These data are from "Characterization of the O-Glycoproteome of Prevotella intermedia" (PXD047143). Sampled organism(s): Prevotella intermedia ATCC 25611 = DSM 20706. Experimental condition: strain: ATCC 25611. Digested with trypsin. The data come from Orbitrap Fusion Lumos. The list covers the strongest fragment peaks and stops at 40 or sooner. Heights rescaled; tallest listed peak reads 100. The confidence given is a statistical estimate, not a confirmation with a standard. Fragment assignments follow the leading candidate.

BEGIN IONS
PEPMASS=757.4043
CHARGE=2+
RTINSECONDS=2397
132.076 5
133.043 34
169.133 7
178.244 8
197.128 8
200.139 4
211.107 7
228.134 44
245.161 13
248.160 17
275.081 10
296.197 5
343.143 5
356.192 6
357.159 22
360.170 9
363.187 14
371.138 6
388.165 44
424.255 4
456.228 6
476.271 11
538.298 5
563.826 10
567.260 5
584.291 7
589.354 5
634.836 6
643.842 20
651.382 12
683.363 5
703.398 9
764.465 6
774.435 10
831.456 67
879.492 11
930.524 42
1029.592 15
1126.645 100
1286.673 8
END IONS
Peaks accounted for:
248.160: y2
363.187: y3
476.271: y4
589.354: y5
703.398: y6
774.435: y7
831.456: y8
930.524: y9
1029.592: y10
1126.645: y11
563.826: y11^2
1286.673: y12
643.842: y12^2
228.134: b2
388.165: b3
584.291: b5
634.836: y12-H2O^2
211.107: b2-NH3
371.138: b3-NH3
567.260: b5-NH3
200.139: a2
360.170: a3
169.133: internal PV-CO
197.128: internal PV
275.081: internal NC(+57.02)
296.197: internal PVV
356.192: internal GANI
357.159: internal C(+57.02)PV
424.255: internal PVVGA
456.228: internal C(+57.02)PVV
538.298: internal PVVGAN
133.043: immonium C(cam)
Sequence: LNC(+57.02)PVVGANIIDTK
Confidence: near certain, 99%
Other candidates: -
Mods: carbamidomethylation on C3 | Precursor error: -2.0 ppm | Matched intensity: 90% | Precursor neutral mass: 1512.794 Da | Residues the ladder does not order: L1-N2, T13-K14